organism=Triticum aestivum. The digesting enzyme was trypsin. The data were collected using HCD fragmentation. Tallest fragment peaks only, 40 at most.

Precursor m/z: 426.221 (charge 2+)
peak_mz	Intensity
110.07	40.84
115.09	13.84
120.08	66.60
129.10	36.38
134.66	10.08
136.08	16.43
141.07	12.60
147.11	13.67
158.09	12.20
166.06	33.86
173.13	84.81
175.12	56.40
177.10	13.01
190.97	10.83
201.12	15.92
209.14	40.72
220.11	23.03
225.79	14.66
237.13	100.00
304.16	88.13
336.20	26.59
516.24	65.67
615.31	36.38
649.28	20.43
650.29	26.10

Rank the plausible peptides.
VHVPDER
P(correct): 0.95

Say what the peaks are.
237.13 [b2], 304.16 [y2], 516.24 [y4], 175.12 [y1], 110.07 [H immonium], 209.14 [a2], 615.31 [y5], 336.20 [b3], 158.09 [y1-17]

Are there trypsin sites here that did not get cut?
None present.

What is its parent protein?
Obg-like ATPase 1 (CFC21_049348, A0A9R1G1T7), residues 66 to 72; number of other genes with the same peptide: 6.

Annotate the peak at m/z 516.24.
What appears at m/z 516.24 is y4, namely the last 4 residues (PDER), charge 1+.